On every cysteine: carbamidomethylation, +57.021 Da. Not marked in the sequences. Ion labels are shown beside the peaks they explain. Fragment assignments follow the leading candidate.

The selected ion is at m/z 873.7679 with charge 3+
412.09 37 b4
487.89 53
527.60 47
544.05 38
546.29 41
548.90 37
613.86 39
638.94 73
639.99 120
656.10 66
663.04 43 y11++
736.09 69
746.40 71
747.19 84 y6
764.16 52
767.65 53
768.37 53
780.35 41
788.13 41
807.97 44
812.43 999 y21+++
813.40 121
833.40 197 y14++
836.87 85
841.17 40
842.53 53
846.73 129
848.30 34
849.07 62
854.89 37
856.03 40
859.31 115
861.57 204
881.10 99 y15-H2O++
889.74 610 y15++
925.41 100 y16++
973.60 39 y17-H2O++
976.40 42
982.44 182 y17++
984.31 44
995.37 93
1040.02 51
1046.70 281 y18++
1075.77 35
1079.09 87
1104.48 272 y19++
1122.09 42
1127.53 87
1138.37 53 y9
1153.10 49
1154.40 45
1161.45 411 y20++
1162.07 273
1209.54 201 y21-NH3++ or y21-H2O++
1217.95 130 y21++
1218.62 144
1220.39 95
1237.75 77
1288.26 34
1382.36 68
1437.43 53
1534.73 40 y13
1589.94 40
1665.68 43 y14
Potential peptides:
* AILNDENAIMPLSVYLDGEYNHK [0.99]
Modifications: none
Formula: C116H179N29O38S
Calculated mass: 2618.2687 Da
Precursor mass error: +5.0 ppm
Matched intensity: 54%
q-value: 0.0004
Source protein: L-lactate dehydrogenase (ldh, A0A2T5IPC0)
Neutral mass: 2618.282 Da
Order not shown by the fragments: A1-I2, P11-L12, S13-V14, Y15-D17, G18-K23

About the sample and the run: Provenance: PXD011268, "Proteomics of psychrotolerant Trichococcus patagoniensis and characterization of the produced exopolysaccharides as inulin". Sampled organism(s): Trichococcus patagoniensis. Sample conditions: strain: DSM 18806T; material: cells; treatment: growth at 30 °C; extract: French press lysate, in-gel tryptic digest; fraction: gel slice c. Peptides were produced with trypsin as the protease. MS instrument: LTQ Orbitrap | fragmentation: CID. Fragments were measured at unit resolution, so match them within 0.5 m/z.